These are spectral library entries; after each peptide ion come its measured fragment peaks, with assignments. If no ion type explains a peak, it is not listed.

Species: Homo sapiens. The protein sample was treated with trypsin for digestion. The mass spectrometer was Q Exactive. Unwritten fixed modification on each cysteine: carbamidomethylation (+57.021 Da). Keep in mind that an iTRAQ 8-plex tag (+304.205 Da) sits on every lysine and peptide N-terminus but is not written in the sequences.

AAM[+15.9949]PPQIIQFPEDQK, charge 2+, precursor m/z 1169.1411
323.171[20][internal PPQ] 376.246[100][b1] 419.290[19][a2] 436.257[27][internal PPQI] 447.284[91][b2] 451.317[37][y1] 530.322[60][b3-CH4SO] 549.338[17][internal PPQII]
562.352[26][y2-NH3] 579.376[24][y2] 594.320[63][b3] 677.395[16][internal PPQIIQ] 920.494[45][y5] 1067.574[22][y6]
Assignment confidence: near certain

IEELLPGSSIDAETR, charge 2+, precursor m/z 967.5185
175.119[63][y1] 276.166[34][y2] 305.209[60][whole tag] 418.293[100][b1] 476.248[49][y4] 547.337[26][b2] 676.379[56][b3] 789.464[40][b4]
1032.497[64][y10]
Assignment confidence: near certain

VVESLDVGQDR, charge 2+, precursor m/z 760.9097
158.093[16][y1-NH3] 175.119[81][y1] 301.115[19][internal GQD] 376.288[18][a1] 404.278[100][b1] 503.347[22][b2] 574.294[99][y5] 889.432[21][y8]
1117.548[44][y10]
Assignment confidence: near certain

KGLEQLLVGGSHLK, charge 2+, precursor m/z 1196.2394
110.072[76][imm. H] 305.210[45][whole tag] 451.316[100][y1] 564.401[43][y2] 701.462[24][y3] 737.507[80][b1] 794.526[17][b2] 902.531[51][y6]
1001.594[26][y7] 1164.714[17][b5] 1277.800[21][b6] 1390.877[24][b7] 1489.938[23][b8] 1654.988[25][y13]
Assignment confidence: near certain

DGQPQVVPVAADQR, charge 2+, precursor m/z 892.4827
175.119[17][y1] 226.119[16][internal QP] 286.151[12][y2-NH3] 303.178[100][y2] 305.210[9][whole tag] 325.187[9][internal PQV] 420.237[53][b1] 477.259[18][b2]
577.322[22][a3] 605.318[58][b3] 756.400[31][y7] 830.429[13][b5] 855.467[9][y8] 929.497[11][b6] 1028.566[10][b7] 1179.650[36][y11]
1364.733[11][y13]
Assignment confidence: near certain